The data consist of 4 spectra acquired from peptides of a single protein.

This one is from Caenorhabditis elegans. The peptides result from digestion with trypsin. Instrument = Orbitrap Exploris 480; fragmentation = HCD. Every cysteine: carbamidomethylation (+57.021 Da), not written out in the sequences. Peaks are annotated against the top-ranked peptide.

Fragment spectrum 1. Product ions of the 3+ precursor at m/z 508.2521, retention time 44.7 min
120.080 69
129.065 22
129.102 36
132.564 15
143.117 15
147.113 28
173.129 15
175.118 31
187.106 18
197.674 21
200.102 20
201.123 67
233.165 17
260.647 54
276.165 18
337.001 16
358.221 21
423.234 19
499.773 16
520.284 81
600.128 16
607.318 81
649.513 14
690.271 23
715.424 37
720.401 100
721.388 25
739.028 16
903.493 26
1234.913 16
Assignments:
175.12: y(1) +R
423.23: y(3) +TF
520.28: y(4) +P
260.65: y(4)++
607.32: y(5) +S
720.40: y(6) +L
129.07: b(2) +GA
200.10: b(3) +A
690.27: b(7)
173.13: int(LS-CO)
201.12: int(LS)
120.08: imm. F
Candidate peptides:
  GAAMQCAILSPTFR (90%)

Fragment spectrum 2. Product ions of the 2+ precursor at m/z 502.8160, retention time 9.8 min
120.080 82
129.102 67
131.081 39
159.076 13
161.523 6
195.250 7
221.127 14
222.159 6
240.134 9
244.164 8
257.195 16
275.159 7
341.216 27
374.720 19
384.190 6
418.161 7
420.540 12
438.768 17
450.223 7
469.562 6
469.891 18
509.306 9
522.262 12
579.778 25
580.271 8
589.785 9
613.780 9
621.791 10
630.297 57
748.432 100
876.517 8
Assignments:
244.16: y(2) +PK
341.22: y(3) +P
509.31: y(5) +PA
748.43: y(8) +PAA
374.72: y(8)++
876.52: y(9) +K
438.77: y(9)++
257.20: b(2) +KK
129.10: y(1)-H2O
240.13: int(PAA)
Candidate peptides:
  KKPAAPAPPK (99%)

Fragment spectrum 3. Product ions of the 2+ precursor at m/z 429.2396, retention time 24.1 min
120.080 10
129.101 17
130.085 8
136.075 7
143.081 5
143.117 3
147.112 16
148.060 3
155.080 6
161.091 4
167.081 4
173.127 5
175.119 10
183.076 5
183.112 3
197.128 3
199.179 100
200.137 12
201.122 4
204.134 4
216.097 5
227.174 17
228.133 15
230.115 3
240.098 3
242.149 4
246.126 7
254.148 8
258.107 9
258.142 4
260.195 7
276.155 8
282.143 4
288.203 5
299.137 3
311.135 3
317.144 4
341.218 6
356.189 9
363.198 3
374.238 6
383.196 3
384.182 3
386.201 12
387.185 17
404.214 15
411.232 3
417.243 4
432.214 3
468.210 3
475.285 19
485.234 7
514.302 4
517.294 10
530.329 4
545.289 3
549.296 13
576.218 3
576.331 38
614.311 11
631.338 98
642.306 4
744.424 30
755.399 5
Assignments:
147.11: y(1) +K
260.20: y(2) +I
374.24: y(3) +N
475.29: y(4) +T
576.33: y(5) +T
183.08: b(2) +[Gln->pyro-Glu]-QA
282.14: b(3) +V
129.10: y(1)-H2O
130.09: y(1)-NH3
155.08: a(2)
254.15: a(3)
Candidate peptides:
  [Gln->pyro-Glu]-QAVTTNIK (99%)

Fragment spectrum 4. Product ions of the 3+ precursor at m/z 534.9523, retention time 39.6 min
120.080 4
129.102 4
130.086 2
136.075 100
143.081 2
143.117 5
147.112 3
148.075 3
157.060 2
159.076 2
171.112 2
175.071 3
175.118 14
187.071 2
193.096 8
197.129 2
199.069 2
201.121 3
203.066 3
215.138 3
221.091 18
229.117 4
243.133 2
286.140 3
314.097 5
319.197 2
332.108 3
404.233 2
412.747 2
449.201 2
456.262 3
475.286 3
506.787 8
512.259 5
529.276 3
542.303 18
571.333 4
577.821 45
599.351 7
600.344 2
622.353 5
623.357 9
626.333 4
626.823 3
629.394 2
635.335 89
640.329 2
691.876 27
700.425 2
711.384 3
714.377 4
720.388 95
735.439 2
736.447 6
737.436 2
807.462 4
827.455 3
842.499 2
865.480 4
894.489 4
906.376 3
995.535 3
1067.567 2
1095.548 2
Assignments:
175.12: y(1) +R
571.33: y(4) +PWL
412.75: y(6)++ +PR
456.26: y(7)++ +S
506.79: y(8)++ +T
542.30: y(9)++ +A
577.82: y(10)++ +A
635.34: y(11)++ +D
691.88: y(12)++ +I
720.39: y(13)++ +G
221.09: b(2) +YG
449.20: b(4) +ID
807.46: y(6)-NH3
404.23: y(6)-NH3++
894.49: y(7)-NH3
995.54: y(8)-NH3
626.33: y(11)-H2O++
626.82: y(11)-NH3++
711.38: y(13)-H2O++
193.10: a(2)
529.28: parent-NH3+++
143.08: int(AA)
143.12: int(GI-CO)
159.08: int(DA-CO)
171.11: int(GI)
187.07: int(DA)
201.12: int(ID-CO)
229.12: int(ID)
286.14: int(GID)
136.08: imm. Y
Candidate peptides:
  YGIDAATSPRPWLR (99%)

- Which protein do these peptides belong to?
  Heat shock protein 110 (hsp-110, Q05036).

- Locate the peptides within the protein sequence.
  QAVTTNIK (54-61), YGIDAATSPRPWLR (254-267), GAAMQCAILSPTFR (378-391), KKPAAPAPPK (745-754).

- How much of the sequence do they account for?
  A total of 46 of 776 residues (6%).